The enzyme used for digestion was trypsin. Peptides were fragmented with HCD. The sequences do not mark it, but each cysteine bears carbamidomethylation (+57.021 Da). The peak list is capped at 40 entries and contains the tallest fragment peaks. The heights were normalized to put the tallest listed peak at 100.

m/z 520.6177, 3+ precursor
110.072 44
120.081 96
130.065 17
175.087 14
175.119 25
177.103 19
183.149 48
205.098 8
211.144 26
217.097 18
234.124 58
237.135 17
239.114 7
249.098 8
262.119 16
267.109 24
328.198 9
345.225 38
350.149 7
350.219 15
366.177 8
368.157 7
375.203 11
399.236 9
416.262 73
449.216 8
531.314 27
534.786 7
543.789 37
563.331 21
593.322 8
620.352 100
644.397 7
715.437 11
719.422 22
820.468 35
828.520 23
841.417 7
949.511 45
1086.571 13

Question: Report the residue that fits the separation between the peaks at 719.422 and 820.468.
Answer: Subtraction gives 101.046, which matches the residue mass of threonine (T) (101.048).

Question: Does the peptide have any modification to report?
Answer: No, none to report.

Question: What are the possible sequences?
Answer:
1. NFLVHETVGFAGIR - 99%

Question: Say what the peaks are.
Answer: 620.352 [y6], 120.081 [F immonium], 416.262 [y4], 234.124 [a2], 949.511 [y9], 110.072 [H immonium], 345.225 [y3], 543.789 [y10^2], 820.468 [y8], 175.119 [y1], 267.109 [int(HE)], 719.422 [y7], 563.331 [y5], 177.103 [int(GF-28)], 237.135 [int(VH)], 262.119 [b2], 350.219 [int(LVH)], 1086.571 [y10], 375.203 [b3], 399.236 [y4-17], 328.198 [y3-17], 366.177 [int(VHE)], 249.098 [int(HE-18)], 593.322 [y11^2], 205.098 [int(GF)], 350.149 [int(HET-18)], 534.786 [y10-18^2], 841.417 [b7], 368.157 [int(HET)], 239.114 [int(HE-28)]